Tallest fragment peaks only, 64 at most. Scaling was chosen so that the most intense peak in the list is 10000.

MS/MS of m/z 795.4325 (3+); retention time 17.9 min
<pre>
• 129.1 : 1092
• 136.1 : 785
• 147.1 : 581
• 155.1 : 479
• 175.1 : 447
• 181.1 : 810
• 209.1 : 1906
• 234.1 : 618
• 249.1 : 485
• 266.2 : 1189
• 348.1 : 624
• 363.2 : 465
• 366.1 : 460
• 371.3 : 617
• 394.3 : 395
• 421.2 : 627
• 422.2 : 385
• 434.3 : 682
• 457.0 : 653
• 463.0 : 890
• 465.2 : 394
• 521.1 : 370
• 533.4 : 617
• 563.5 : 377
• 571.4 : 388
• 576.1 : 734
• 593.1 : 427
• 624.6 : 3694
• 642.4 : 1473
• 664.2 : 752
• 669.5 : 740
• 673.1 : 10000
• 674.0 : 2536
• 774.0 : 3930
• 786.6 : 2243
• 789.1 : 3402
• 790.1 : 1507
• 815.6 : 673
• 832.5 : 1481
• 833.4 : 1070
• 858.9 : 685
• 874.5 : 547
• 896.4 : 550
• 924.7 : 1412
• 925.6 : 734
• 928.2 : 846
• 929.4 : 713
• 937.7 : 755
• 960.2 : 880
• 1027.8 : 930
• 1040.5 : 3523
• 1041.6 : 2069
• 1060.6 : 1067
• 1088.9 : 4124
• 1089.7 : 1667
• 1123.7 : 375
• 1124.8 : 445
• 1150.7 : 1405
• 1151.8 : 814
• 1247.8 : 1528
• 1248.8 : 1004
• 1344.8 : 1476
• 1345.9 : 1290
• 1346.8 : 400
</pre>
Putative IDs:
1. HAPPPAAVNGQPPPEPSAPAKVVR 0.99
Modifications: none; Formula: C107H170N32O30; Precursor error: -0.2 ppm; Explained intensity: 50%; Backbone bonds with an ion: 10 of 23; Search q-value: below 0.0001; Protein match: La-related protein 1 (Larp1, Q6ZQ58); Location: 105-128; Species: Mus musculus; Observed mass: 2383.276 Da; Stretches of unproven order: H1-A2, P3-A6, V8-G10, P14-E15, P16-A18, P19-V23
Assigned peaks: 175.1 y(1) | 181.1 a(2) | 209.1 b(2) | 457.0 b(10)++ | 463.0 y(9)++ | 571.4 b(6) | 624.6 y(12)++ | 642.4 b(7) | 669.5 y(6) | 673.1 y(13)++ | 924.7 y(9) | 925.6 y(9) M+1 | 1040.5 b(11) | 1041.6 b(11) M+1 | 1088.9 y(22)++ | 1150.7 y(11) | 1151.8 y(11) M+1 | 1247.8 y(12) | 1248.8 y(12) M+1 | 1344.8 y(13) | 1345.9 y(13) M+1

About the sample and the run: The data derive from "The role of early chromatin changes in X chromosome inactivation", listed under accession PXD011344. The sample was sourced from Mus musculus. Conditions of this sample: strain: TX1072 female embryonic stem cell line or derived clone; material: embryonic stem cell nuclear extract; extract: anti-FLAG immunoprecipitation, on-bead digest. The proteins were cleaved with trypsin. Spectra were recorded on Orbitrap Fusion using HCD fragmentation. Fragment tolerance: 0.5 m/z.